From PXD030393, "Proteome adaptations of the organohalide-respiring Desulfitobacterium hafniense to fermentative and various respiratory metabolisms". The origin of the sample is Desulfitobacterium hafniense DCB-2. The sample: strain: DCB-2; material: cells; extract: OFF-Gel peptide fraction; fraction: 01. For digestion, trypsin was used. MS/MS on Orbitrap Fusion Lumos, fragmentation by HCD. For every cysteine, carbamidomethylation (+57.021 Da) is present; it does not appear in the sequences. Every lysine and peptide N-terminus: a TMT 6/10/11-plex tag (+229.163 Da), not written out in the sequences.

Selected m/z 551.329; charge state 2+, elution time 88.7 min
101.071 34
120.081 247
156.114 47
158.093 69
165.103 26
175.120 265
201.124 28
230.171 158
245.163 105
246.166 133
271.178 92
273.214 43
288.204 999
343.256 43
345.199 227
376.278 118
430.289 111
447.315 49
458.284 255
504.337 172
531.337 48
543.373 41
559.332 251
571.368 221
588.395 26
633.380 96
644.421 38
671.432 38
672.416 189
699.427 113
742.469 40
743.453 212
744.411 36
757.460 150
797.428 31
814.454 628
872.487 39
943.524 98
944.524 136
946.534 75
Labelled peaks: 101.071 -> immonium Q, 158.093 -> y1-NH3, 175.120 -> y1, 230.171 -> tag ion, 271.178 -> y2-NH3, 288.204 -> y2, 345.199 -> b1, 430.289 -> a2, 458.284 -> b2, 543.373 -> a3, 571.368 -> b3, 671.432 -> a4, 699.427 -> b4, 757.460 -> y6, 797.428 -> b5-NH3, 814.454 -> b5
Call: DLLQDLR - secure, 99%
Modified residues: only the fixed ones; Molecular formula: C45[13C]4H85N12[15N]O15; Matched intensity: 60%; Cleavages seen: 6 of 6; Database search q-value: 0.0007; Protein: non-specific serine/threonine protein kinase (Dhaf_3844, B8FS72); Species: Desulfitobacterium hafniense; Neutral mass: 1100.643 Da; Order taken from the database: none